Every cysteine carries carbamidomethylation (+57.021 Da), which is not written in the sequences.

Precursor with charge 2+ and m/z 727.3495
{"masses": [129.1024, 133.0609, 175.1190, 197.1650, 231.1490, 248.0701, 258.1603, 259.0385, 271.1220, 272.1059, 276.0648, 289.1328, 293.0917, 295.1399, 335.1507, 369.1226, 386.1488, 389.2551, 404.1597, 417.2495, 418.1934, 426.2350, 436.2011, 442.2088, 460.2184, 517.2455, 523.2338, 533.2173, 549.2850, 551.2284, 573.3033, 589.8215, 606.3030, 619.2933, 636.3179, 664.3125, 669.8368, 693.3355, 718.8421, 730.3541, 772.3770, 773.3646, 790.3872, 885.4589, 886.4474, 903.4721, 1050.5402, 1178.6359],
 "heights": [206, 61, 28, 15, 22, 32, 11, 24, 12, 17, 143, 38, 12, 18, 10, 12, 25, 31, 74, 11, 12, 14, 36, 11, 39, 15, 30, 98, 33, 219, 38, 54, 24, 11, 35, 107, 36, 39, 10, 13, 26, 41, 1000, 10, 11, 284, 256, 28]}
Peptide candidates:
#1 DCKFLPSGTLCR - 99%
PTMs: only the fixed ones
Intensity explained: 83%
Cleavages seen: 10 of 11
Observed mass: 1452.684 Da
Order not fixed by the main ion series: T9-L10
Labelled peaks: 175.1190 [y1+ +R]; 335.1507 [y2+ +C]; 549.2850 [y4+ +TL]; 606.3030 [y5+ +G]; 693.3355 [y6+ +S]; 790.3872 [y7+ +P]; 903.4721 [y8+ +L]; 1050.5402 [y9+ +F]; 1178.6359 [y10+ +K]; 589.8215 [y10++]; 669.8368 [y11++ +C]; 276.0648 [b2+ +DC]; 404.1597 [b3+ +K]; 551.2284 [b4+ +F]; 664.3125 [b5+ +L]; 772.3770 [y7-H2O+]; 773.3646 [y7-NH3+]; 885.4589 [y8-H2O+]; 886.4474 [y8-NH3+]; 386.1488 [b3-H2O+]; 533.2173 [b4-H2O+]; 248.0701 [a2+]; 523.2338 [a4+]; 636.3179 [a5+]; 718.8421 [prec-NH3++]; 289.1328 [int(CK)]; 389.2551 [int(KFL)]; 436.2011 [int(CKF)]

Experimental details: Recorded for this sample: run type: standard. Fragmentation | HCD. These are synthetic peptides, not a digest.